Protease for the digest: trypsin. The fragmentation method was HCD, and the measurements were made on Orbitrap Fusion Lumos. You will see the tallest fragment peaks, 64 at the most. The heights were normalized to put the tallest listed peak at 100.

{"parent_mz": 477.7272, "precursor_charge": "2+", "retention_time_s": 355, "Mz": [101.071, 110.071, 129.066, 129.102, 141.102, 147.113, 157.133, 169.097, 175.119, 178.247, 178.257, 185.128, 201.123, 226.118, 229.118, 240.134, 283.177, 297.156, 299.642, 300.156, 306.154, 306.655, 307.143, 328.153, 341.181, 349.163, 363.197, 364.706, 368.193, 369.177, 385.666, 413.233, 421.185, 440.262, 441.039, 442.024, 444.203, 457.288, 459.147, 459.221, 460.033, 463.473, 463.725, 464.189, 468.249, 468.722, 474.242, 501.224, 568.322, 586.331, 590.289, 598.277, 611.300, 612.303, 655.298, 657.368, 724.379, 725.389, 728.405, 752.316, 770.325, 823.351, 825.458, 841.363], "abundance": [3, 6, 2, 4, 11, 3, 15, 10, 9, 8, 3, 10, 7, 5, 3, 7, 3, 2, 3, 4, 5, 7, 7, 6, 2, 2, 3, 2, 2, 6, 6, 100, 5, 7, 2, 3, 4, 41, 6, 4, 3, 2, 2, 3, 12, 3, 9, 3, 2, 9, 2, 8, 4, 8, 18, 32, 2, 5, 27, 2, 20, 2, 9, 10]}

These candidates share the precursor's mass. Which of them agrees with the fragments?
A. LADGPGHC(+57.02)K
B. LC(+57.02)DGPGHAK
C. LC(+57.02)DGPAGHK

Answer: A (LADGPGHC(+57.02)K). Tally of matched b and y ions: 14 for A, 3 for B and 3 for C.

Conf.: 0.99
Labelled peaks:
Imm-H	110.07
y1-H2O	129.10
y1	147.11
a2	157.13
b2	185.13
y5++	299.64
b3	300.16
y2	307.14
y6++	328.15
int GPGH	349.16
y7++	385.67
y8++	421.19
y3	444.20
p-H2O++	468.72
y4	501.22
y5	598.28
y6	655.30
y7-H2O	752.32
y7	770.33
y8-H2O	823.35
y8	841.36